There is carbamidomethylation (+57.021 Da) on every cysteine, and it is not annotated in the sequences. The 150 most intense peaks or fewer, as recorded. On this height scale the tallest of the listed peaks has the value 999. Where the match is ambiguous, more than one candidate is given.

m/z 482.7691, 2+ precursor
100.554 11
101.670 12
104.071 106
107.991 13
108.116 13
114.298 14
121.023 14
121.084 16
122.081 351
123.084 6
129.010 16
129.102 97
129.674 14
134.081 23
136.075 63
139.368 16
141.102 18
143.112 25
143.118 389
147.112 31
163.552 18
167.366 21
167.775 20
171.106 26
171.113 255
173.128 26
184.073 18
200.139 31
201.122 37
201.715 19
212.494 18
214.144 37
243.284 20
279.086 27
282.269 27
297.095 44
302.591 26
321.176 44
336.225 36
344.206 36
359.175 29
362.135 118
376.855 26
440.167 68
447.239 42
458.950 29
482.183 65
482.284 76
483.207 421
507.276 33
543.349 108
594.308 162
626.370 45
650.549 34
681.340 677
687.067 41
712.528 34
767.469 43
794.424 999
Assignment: AVLSSSVSSK
Reliability: 99%
Not ruled out: nothing close
PTMs: none; Intensity explained: 54%; Cleavages seen: 6 of 9; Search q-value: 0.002; Protein match: Mitochondrial coenzyme A transporter SLC25A42 (SLC25A42, Q86VD7)
Ions assigned:
* 129.102 = y1-H2O
* 143.118 = a2
* 147.112 = y1
* 171.113 = b2
* 173.128 = internal-LS-CO
* 201.122 = internal-LS
* 321.176 = y3
* 507.276 = y5
* 594.308 = y6
* 681.340 = y7
* 794.424 = y8

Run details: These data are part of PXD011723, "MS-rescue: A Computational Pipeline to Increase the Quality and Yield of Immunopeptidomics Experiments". Origin (species): Homo sapiens. Note that the peptides were measured with no protease digestion. Measured on Orbitrap Fusion Lumos.